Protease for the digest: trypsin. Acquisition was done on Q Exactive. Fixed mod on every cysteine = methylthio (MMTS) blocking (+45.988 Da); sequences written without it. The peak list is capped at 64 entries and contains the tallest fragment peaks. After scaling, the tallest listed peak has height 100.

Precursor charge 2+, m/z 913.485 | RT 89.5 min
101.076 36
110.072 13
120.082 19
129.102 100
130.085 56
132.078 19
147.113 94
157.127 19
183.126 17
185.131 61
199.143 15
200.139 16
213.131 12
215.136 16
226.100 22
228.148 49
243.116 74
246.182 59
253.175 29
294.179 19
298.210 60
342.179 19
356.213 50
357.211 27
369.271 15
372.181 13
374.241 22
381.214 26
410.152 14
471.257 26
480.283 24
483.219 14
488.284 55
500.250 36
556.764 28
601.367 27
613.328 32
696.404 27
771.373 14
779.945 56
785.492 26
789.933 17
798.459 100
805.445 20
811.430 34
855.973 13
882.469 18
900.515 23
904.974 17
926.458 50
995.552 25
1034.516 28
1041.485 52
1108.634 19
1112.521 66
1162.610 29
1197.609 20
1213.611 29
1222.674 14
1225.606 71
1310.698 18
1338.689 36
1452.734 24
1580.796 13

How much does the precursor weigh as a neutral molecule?
1824.955 Da, i.e. (m/z − 1.00728) × 2.

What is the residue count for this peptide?
16 amino acid residues.

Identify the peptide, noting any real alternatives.
DDLRLPTDDALLNQVK (confidence 99%)

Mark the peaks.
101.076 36 unknown
110.072 13 unknown
120.082 19 unknown
129.102 100 y1-18
130.085 56 y1-17
132.078 19 unknown
147.113 94 y1
157.127 19 unknown
183.126 17 unknown
185.131 61 int. AL
199.143 15 unknown
200.139 16 unknown
213.131 12 unknown
215.136 16 unknown
226.100 22 unknown
228.148 49 unknown
243.116 74 unknown
246.182 59 y2
253.175 29 unknown
294.179 19 unknown
298.210 60 unknown
342.179 19 int. NQV
356.213 50 unknown
357.211 27 y3-17
369.271 15 unknown
372.181 13 unknown
374.241 22 y3
381.214 26 unknown
410.152 14 unknown
471.257 26 y4-17
480.283 24 unknown
483.219 14 b4-17
488.284 55 y4
500.250 36 b4
556.764 28 b10^2
601.367 27 y5
613.328 32 b5
696.404 27 unknown
771.373 14 unknown
779.945 56 unknown
785.492 26 y7
789.933 17 unknown
798.459 100 y14^2
805.445 20 unknown
811.430 34 b7
855.973 13 y15^2
882.469 18 unknown
900.515 23 y8
904.974 17 p-17^2
926.458 50 b8
995.552 25 unknown
1034.516 28 unknown
1041.485 52 b9
1108.634 19 unknown
1112.521 66 b10
1162.610 29 unknown
1197.609 20 a11
1213.611 29 unknown
1222.674 14 unknown
1225.606 71 b11
1310.698 18 a12
1338.689 36 b12
1452.734 24 b13
1580.796 13 b14

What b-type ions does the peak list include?
b4, b5, b7, b8, b9, b10, b11, b12, b13 and b14.

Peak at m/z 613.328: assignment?
The peak at m/z 613.328 is assigned to b5, which represents the first 5 residues (DDLRL), charge 1+.

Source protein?
Eukaryotic translation initiation factor 5A-1/2 (EIF5A1, P56333), residues 113 to 128.